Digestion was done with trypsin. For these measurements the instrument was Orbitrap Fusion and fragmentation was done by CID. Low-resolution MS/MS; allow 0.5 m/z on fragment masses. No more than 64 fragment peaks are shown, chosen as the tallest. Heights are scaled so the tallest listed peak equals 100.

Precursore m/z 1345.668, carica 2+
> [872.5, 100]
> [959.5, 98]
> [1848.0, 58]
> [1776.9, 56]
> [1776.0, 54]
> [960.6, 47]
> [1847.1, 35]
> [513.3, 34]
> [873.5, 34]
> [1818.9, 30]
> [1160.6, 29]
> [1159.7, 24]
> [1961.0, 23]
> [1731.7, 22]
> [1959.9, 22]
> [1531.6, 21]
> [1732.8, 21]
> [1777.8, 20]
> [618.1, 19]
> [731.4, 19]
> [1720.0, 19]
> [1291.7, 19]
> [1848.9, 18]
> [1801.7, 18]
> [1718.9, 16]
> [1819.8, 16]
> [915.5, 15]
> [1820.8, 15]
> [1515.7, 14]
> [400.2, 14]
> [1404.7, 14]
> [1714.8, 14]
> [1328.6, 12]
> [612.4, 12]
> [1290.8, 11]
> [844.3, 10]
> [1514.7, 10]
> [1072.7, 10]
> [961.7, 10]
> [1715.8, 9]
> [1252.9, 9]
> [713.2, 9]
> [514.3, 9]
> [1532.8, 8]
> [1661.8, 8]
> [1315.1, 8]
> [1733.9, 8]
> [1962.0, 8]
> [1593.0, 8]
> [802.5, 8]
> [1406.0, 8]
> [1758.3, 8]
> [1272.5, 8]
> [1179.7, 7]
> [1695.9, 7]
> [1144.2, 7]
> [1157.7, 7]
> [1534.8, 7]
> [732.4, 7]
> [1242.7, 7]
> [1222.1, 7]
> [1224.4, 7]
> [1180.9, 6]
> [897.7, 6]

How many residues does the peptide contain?
Number of residues: 26.

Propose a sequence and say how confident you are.
C[Carbamidomethyl]GDADVIIAGGQENMSLSPYVLPGAR
Certainty: 99%

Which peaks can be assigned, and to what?
400.2 (y4); 513.3 (y5); 514.3 (y5 13C); 612.4 (y6); 618.1 (b6); 713.2 (b7-18); 731.4 (b7); 732.4 (b7 13C); 844.3 (b8); 872.5 (y8); 873.5 (y8 13C); 915.5 (b9); 959.5 (y9); 960.6 (y9 13C); 1072.7 (y10); 1144.2 (y22^2); 1157.7 (b12); 1159.7 (y11); 1179.7 (y23^2); 1290.8 (y12); 1404.7 (y13); 1514.7 (b15-17); 1531.6 (b15); 1661.8 (y15); 1714.8 (b17-17); 1715.8 (b17-17 13C); 1718.9 (y16); 1720.0 (y16 13C); 1731.7 (b17); 1732.8 (b17 13C); 1776.0 (y17); 1776.9 (y17 13C); 1801.7 (b18-17); 1818.9 (b18); 1819.8 (b18 13C); 1847.1 (y18); 1959.9 (y19); 1961.0 (y19 13C)

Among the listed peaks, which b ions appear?
b6, b7, b8, b9, b12, b15, b17 and b18.

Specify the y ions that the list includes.
y4, y5, y6, y8, y9, y10, y11, y12, y13, y15, y16, y17, y18, y19, y22 and y23.

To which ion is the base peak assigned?
m/z 872.5 is y8: the last 8 residues (PYVLPGAR), charge 1+.